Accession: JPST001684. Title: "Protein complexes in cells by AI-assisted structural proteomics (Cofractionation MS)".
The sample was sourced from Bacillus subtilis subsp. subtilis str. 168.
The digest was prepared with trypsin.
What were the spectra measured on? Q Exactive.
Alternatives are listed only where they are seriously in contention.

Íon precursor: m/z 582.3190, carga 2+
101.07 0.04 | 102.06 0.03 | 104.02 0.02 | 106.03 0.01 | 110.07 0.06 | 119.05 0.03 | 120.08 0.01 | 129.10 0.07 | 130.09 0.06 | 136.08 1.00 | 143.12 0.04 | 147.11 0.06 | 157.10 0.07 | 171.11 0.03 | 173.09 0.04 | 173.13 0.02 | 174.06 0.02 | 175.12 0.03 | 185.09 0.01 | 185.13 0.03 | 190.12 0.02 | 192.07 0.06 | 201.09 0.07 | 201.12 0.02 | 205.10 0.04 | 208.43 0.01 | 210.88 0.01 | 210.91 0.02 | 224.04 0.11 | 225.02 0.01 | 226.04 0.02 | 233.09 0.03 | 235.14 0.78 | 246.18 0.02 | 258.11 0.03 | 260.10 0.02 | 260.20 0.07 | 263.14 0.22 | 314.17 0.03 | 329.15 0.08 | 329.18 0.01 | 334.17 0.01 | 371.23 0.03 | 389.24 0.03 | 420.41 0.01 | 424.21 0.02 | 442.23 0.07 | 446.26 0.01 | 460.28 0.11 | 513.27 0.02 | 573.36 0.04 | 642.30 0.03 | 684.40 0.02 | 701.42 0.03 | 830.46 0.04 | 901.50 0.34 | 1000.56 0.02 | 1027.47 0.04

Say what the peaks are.
101.07 -> immonium Q, 102.06 -> immonium E, 129.10 -> y1-H2O, 130.09 -> y1-NH3, 136.08 -> immonium Y, 143.12 -> internal VA-CO, 147.11 -> y1, 171.11 -> internal VA, 173.09 -> internal AE-CO, 185.13 -> internal IA, 201.09 -> internal AE, 235.14 -> a2, 258.11 -> internal EQ, 260.20 -> y2, 263.14 -> b2, 314.17 -> internal IAE, 329.15 -> internal AEQ, 334.17 -> b3, 371.23 -> y3-H2O, 389.24 -> y3, 442.23 -> internal AEQI, 460.28 -> y4, 573.36 -> y5, 684.40 -> y6-NH3, 701.42 -> y6, 830.46 -> y7, 901.50 -> y8, 1000.56 -> y9

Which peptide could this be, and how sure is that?
YVAEQIAELK (confidence 99%)

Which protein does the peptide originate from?
Uncharacterized metal-dependent hydrolase YabD (yabD, P37545), residues 224 to 233.